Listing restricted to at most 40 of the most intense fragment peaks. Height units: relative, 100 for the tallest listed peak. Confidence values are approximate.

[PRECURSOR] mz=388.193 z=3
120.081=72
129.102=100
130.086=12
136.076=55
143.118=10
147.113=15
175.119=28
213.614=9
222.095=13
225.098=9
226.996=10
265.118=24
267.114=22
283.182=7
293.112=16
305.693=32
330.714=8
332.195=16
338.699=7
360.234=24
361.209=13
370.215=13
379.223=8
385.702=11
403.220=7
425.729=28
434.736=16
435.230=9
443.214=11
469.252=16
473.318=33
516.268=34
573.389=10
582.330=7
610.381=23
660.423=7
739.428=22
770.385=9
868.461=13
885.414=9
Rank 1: MYEEHLK(cam)R
Chance of being right: 90%
Modifications: carbamidomethylation on K7; Matched intensity: 50%; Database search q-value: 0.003; Measured neutral mass: 1161.557 Da
Fragment annotation:
120.081=72 = unassigned
129.102=100 = unassigned
130.086=12 = unassigned
136.076=55 = immonium Y
143.118=10 = unassigned
147.113=15 = unassigned
175.119=28 = y1
213.614=9 = unassigned
222.095=13 = unassigned
225.098=9 = unassigned
226.996=10 = unassigned
265.118=24 = int(YE-CO)
267.114=22 = a2
283.182=7 = unassigned
293.112=16 = int(YE)
305.693=32 = y4++
330.714=8 = unassigned
332.195=16 = unassigned
338.699=7 = unassigned
360.234=24 = y2
361.209=13 = y5-H2O++
370.215=13 = y5++
379.223=8 = unassigned
385.702=11 = unassigned
403.220=7 = unassigned
425.729=28 = y6-H2O++
434.736=16 = y6++
435.230=9 = unassigned
443.214=11 = unassigned
469.252=16 = unassigned
473.318=33 = y3
516.268=34 = y7++
573.389=10 = unassigned
582.330=7 = unassigned
610.381=23 = y4
660.423=7 = unassigned
739.428=22 = y5
770.385=9 = unassigned
868.461=13 = y6
885.414=9 = unassigned

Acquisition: Sample: Homo sapiens. Enzyme used for proteolysis: trypsin. The mass spectrometer used was Orbitrap Exploris 480, with HCD as the fragmentation method.